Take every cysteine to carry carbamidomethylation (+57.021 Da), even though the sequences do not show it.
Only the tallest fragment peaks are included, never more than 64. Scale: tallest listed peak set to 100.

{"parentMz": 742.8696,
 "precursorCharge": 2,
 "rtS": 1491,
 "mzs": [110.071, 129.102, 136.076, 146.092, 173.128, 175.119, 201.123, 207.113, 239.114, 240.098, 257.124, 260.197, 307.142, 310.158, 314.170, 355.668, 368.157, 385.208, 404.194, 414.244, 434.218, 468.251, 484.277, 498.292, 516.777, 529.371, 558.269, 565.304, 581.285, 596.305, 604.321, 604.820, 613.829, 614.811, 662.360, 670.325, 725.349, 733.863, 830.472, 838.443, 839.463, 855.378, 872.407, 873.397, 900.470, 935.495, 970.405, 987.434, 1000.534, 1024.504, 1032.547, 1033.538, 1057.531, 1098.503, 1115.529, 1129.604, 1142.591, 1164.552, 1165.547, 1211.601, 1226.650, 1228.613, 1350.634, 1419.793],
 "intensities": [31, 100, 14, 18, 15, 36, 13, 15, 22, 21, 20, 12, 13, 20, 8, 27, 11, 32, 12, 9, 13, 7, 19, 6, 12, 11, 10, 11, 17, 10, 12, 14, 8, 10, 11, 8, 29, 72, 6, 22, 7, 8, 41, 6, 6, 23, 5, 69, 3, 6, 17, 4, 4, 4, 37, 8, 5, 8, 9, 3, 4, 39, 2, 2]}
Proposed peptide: QQLKDQYFMQR
How sure: 99%
PTMs: none | Calculated monoisotopic mass: 1483.7242 Da | Precursor mass error: +0.3 ppm | Intensity explained: 44% | Cleavages seen: 7 of 10 | Protein match: STE20-like serine/threonine-protein kinase (SLK, Q9H2G2) | Organism: Homo sapiens | Order taken from the database: Q6-Y7, M9-Q10
Labelled peaks:
175.119	y1
434.218	y3
581.285	y4
872.407	y6
987.434	y7
1115.529	y8
558.269	y8^2
1228.613	y9
614.811	y9^2
257.124	b2
855.378	y6-NH3
970.405	y7-NH3
1098.503	y8-NH3
670.325	y10-NH3^2
239.114	b2-H2O
240.098	b2-NH3
596.305	b5-NH3
1164.552	b9-H2O
733.863	prec-H2O^2
136.076	immonium Y
1165.547	b9-H2O isotope

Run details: Species sampled: Homo sapiens. TurboID streptavidin pull-down gel bands; reduction, alkylation, in-gel trypsin digestion. The enzyme used for digestion was trypsin. MS/MS fragmentation: HCD.